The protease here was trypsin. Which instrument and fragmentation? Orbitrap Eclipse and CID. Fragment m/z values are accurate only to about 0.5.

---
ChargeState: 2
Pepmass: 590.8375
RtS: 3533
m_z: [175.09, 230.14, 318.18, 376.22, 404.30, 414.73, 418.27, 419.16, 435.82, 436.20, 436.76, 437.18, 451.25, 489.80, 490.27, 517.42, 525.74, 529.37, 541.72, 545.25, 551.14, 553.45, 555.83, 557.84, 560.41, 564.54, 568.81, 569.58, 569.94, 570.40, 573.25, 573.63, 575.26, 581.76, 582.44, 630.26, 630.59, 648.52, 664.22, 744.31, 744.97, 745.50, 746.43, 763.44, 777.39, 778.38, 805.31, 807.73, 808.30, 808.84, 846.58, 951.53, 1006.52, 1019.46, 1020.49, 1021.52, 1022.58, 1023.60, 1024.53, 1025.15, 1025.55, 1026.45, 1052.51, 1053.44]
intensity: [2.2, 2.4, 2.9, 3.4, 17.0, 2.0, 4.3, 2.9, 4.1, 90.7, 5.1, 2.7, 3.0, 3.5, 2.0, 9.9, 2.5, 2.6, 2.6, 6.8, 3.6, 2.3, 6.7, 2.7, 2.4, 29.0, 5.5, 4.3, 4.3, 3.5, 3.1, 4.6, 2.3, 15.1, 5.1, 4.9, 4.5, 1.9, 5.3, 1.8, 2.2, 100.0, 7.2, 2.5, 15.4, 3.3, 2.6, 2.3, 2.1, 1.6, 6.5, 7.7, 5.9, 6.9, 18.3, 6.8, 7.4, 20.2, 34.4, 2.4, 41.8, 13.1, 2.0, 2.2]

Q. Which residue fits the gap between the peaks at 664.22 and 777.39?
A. The gap is 113.17, which matches leucine or isoleucine (L/I), residue mass 113.08.

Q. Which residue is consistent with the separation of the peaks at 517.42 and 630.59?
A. Between the peaks lies a gap of 113.17, matching leucine or isoleucine (L/I), for which the residue mass is 113.08.

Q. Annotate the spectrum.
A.
- 175.09: y1
- 318.18: y2-NH3
- 376.22: a1
- 404.30: b1
- 418.27: y3-H2O
- 436.20: y3
- 517.42: b2
- 551.14: y4
- 581.76: parent-H2O++
- 630.59: b3
- 664.22: y5
- 745.50: b4
- 746.43: b4 iso1
- 777.39: y6
- 778.38: y6 iso1
- 846.58: b5
- 1006.52: b6

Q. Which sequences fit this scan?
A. (+304.21)-VILDTC(+57.02)R (99%)

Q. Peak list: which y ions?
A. y1, y3, y4, y5 and y6.

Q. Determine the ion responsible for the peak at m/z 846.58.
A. The peak at m/z 846.58 belongs to b5, i.e. the first 5 residues (VILDT), charge 1+.